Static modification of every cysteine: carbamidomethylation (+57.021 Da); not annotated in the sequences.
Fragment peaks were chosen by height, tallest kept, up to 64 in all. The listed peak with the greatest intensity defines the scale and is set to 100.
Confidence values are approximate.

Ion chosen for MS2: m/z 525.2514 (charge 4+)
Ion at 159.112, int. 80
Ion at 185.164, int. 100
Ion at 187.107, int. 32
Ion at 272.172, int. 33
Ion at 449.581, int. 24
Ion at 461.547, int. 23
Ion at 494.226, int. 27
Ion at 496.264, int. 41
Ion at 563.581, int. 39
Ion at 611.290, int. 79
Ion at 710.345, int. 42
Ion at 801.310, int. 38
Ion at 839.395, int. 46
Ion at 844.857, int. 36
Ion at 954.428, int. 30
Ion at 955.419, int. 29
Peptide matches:
1. LVEEM(ox)REQLDEVDSHPR, 90%
Chemical formula: C86H140N26O33S | Error: -1.5 ppm | Matched intensity: 47% | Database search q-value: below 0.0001 | Protein's organism: Saccharomyces cerevisiae | Observed mass: 2096.976 Da
Ions assigned: 185.164: a2; 272.172: y2; 496.264: y4; 611.290: y5; 839.395: y7; 954.428: y8

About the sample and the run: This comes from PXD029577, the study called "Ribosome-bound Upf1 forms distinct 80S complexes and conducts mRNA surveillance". In terms of species, the sample is from Saccharomyces cerevisiae. Recorded for this sample: method: Orbitrap Fusion Lumos, C-terminal FLAG tag dataset. The digest was prepared with trypsin.